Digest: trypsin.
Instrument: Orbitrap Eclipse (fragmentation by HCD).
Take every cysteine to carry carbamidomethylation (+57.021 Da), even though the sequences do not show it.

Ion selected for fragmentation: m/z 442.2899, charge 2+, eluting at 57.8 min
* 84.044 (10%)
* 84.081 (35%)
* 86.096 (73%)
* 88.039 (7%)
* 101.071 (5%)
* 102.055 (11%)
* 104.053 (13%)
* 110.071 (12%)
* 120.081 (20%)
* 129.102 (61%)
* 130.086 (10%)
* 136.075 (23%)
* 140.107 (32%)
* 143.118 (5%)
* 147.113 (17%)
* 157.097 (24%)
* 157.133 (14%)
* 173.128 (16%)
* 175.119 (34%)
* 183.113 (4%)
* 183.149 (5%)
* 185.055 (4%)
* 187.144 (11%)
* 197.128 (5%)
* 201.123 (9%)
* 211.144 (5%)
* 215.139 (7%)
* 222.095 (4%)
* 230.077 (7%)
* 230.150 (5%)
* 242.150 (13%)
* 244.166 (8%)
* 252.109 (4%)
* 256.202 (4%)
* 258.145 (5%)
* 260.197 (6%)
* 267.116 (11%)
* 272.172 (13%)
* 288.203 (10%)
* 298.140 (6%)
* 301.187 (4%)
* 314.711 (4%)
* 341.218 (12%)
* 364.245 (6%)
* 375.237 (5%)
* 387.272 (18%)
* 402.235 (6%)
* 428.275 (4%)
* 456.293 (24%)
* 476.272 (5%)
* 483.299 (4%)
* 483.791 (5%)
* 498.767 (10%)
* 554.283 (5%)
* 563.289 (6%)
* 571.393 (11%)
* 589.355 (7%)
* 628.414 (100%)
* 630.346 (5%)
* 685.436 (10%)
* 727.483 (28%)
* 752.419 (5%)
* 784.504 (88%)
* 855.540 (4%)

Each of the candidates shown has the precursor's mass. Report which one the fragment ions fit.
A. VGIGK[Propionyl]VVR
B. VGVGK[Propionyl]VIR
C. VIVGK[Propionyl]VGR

Answer: B
b and y ions that find a matching peak: 5 for A, 10 for B and 2 for C.

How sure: high
Annotation: 175.119 (y1), 288.203 (y2), 387.272 (y3), 571.393 (y4), 628.414 (y5), 314.711 (y5^2), 727.483 (y6), 364.245 (y6^2), 784.504 (y7), 157.097 (b2), 129.102 (a2), 242.150 (internal-GK[Propionyl]), 341.218 (internal-VGK[Propionyl]), 86.096 (immonium L/I)